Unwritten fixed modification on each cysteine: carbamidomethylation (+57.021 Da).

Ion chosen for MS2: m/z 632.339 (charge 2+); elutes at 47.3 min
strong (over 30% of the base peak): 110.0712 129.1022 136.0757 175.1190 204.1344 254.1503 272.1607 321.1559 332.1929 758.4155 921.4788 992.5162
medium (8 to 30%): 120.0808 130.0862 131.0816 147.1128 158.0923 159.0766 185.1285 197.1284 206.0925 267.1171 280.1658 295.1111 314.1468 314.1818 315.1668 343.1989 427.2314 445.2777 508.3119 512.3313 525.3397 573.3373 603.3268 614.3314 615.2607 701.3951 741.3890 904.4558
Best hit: GTLAYGQQLQGK (prob. 99%)
Modifications: none; Calculated monoisotopic mass: 1262.6619 Da; Protein match: Bifunctional purine biosynthesis protein PurH (purH, A0A857DFQ9); Residues: 235-246; Species: Dehalobacter restrictus; Observed mass: 1262.663 Da; Stretches of unproven order: G1-T2
Assignments:
- y1-H2O, 129.10
- y1-NH3, 130.09
- a2, 131.08
- immonium Y, 136.08
- y1, 147.11
- b2, 159.08
- LA internal, 185.13
- y2, 204.13
- b3-H2O, 254.15
- b3, 272.16
- GQQ internal, 314.15
- y3-H2O, 314.18
- y3-NH3, 315.17
- y3, 332.19
- b4, 343.20
- GQQL internal, 427.23
- y4, 445.28
- y5, 573.34
- y6, 701.40
- y7-NH3, 741.39
- y7, 758.42
- y8-NH3, 904.46
- y8, 921.48
- y9, 992.52

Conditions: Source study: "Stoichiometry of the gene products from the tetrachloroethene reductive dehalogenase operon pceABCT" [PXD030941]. Taxon: Dehalobacter restrictus. The peptides come from proteins digested with trypsin. The fragmentation method was HCD, and the measurements were made on Orbitrap Exploris 480.